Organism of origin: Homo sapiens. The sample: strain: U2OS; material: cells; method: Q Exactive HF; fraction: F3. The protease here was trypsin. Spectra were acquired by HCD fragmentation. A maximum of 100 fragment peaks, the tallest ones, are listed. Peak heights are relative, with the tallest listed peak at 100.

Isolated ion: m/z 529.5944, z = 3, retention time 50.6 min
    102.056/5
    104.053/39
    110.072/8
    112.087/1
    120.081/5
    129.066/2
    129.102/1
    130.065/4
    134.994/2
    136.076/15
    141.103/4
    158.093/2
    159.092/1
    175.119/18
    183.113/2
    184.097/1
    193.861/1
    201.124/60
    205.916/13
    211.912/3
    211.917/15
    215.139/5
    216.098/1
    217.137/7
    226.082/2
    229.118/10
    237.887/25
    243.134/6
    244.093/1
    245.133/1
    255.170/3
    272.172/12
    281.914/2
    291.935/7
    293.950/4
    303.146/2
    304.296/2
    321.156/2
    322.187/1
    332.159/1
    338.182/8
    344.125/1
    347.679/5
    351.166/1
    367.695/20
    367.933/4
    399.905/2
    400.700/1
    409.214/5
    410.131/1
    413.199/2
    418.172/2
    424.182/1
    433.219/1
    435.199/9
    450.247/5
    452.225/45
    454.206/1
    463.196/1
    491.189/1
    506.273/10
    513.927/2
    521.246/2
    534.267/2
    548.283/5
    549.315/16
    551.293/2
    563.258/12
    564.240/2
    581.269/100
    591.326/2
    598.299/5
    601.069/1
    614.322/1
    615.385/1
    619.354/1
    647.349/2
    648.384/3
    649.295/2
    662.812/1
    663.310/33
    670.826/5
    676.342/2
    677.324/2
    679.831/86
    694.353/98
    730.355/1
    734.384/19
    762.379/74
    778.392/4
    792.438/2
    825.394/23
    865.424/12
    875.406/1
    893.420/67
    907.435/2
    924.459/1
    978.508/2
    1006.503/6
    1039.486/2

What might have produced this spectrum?
* DLYRDVMLENYR (prob. 0.99)

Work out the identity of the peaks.
102.056 → E immonium
104.053 → M immonium
112.087 → R-NH3 immonium
136.076 → Y immonium
158.093 → y1-NH3
175.119 → y1
201.124 → a2
215.139 → internal-LE-CO
216.098 → internal-EN-CO
217.137 → internal-ML-CO
226.082 → internal-EN-H2O
229.118 → b2
243.134 → internal-LE
244.093 → internal-EN
245.133 → internal-ML
321.156 → y2-NH3
332.159 → b5 2+
338.182 → y2
347.679 → y5 2+
413.199 → y6 2+
435.199 → y3-NH3
452.225 → y3
534.267 → internal-YRDV
548.283 → b4
563.258 → y4-H2O
564.240 → y4-NH3
581.269 → y4
598.299 → y9 2+
663.310 → b5
670.826 → y10-H2O 2+
676.342 → y5-H2O
677.324 → y5-NH3
679.831 → y10 2+
694.353 → y5
734.384 → a6
762.379 → b6
825.394 → y6
865.424 → a7
875.406 → b7-H2O
893.420 → b7
907.435 → y7-NH3
924.459 → y7
978.508 → a8
1006.503 → b8
1039.486 → y8

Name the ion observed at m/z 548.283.
At m/z 548.283: b4, corresponding to the first 4 residues (DLYR), charge 1+.